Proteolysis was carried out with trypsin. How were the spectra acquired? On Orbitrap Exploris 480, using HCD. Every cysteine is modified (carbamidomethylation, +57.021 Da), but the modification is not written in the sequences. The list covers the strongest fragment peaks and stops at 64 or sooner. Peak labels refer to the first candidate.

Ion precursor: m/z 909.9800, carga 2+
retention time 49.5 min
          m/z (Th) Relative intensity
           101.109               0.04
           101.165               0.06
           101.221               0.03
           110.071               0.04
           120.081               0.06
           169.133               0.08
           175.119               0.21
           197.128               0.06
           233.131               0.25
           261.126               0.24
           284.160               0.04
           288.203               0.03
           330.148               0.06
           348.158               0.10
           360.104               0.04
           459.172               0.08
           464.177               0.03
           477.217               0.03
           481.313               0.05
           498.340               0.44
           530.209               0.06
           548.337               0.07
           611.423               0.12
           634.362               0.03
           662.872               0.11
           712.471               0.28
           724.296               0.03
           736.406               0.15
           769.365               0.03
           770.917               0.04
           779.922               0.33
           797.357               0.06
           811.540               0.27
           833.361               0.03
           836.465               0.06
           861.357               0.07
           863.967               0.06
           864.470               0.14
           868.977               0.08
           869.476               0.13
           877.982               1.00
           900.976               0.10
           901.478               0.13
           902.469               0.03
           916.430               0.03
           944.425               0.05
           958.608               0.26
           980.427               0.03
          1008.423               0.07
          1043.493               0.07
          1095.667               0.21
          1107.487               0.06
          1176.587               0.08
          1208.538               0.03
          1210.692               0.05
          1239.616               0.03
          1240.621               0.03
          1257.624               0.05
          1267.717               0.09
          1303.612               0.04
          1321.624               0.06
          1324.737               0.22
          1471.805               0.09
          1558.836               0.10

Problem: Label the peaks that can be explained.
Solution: 877.982 [p-CH4SO(2+)], 498.340 [y4], 779.922 [y14(2+)], 712.471 [y6], 811.540 [y7], 958.608 [y8], 233.131 [a2], 261.126 [b2], 1324.737 [y12], 1095.667 [y9], 175.119 [y1], 736.406 [y13(2+)], 901.478 [p-H2O(2+)+i], 611.423 [y5], 662.872 [y12(2+)], 1558.836 [y14], 900.976 [p-H2O(2+)], 348.158 [b3], 1471.805 [y13], 1267.717 [y11], 548.337 [y9(2+)], 1008.423 [b9], 1043.493 [b10-CH4SO], 861.357 [b8], 330.148 [b3-H2O], 797.357 [b8-CH4SO], 1107.487 [b10], 120.081 [imm(F)], 197.128 [b2-CH4SO], 836.465 [y15(2+)], 1321.624 [b12], 1210.692 [y10], 481.313 [y4-NH3], 944.425 [b9-CH4SO], 1257.624 [b12-CH4SO], 110.071 [imm(H)], 284.160 [b3-CH4SO], 1303.612 [b12-H2O], 770.917 [y14-H2O(2+)], 634.362 [y11(2+)], 1208.538 [b11], 724.296 [b7], 980.427 [a9], 288.203 [y2], 833.361 [a8], 477.217 [b4-H2O]

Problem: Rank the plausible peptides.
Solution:
1) M[Oxidation]LSFGGDHFVTLPLLR [confident, 99%]

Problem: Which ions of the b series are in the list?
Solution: b2, b3, b7, b8, b9, b10, b11 and b12.

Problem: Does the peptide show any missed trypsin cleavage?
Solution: No.

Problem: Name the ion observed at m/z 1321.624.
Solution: The ion b12 accounts for m/z 1321.624: the first 12 residues (MLSFGGDHFVTL), charge 1+.

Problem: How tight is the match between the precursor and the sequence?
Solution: Calculated m/z 909.9822 implies an error of -2.4 ppm.